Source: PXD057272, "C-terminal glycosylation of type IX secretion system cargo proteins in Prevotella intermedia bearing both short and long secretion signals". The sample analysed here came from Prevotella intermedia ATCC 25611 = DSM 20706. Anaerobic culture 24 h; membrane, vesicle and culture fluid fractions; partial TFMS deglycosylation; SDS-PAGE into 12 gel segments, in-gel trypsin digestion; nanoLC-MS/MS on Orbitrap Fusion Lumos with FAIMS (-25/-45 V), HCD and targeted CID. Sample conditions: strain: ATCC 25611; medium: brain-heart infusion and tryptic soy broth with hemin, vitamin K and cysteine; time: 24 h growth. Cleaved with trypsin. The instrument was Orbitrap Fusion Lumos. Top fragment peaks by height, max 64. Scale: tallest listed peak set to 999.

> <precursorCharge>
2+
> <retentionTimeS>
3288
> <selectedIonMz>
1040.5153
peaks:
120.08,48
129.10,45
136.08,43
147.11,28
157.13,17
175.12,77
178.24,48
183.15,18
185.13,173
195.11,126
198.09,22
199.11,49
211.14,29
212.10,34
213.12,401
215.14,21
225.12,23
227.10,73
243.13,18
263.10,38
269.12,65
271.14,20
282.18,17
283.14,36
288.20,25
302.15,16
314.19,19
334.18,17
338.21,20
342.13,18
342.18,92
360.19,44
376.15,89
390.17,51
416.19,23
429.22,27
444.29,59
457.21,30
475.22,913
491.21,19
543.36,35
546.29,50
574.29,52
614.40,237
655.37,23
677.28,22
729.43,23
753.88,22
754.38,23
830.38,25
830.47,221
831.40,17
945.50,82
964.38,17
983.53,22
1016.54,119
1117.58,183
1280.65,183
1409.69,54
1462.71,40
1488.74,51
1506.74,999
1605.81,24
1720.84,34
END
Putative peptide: (+26.02)-VSFDVPEYTADTDAVGVLR (prob. 0.85)
Calculated monoisotopic mass: 2079.0161 Da | Precursor mass error: -0.0 ppm | Intensity explained: 85% | Bonds covered: 16 of 18 | Organism: Prevotella intermedia | Neutral mass: 2079.016 Da
What each peak is:
imm F: 120.08
imm Y: 136.08
y1+: 175.12
a2+: 185.13
b2-H2O+: 195.11
internal PE-CO: 199.11
b2+: 213.12
internal PE: 227.10
internal FD: 263.10
y2+: 288.20
b3-H2O+: 342.18
b3+: 360.19
internal PEY: 390.17
y4+: 444.29
b4-H2O+: 457.21
b4+: 475.22
internal PEYT: 491.21
y5+: 543.36
a5+: 546.29
b5+: 574.29
y6+: 614.40
internal PEYTAD: 677.28
y7+: 729.43
y14++: 753.88
y14++ M+1: 754.38
y8+: 830.47
y9+: 945.50
y10+: 1016.54
y11+: 1117.58
y12+: 1280.65
y13+: 1409.69
y14-H2O+: 1488.74
y14+: 1506.74
y15+: 1605.81
y16+: 1720.84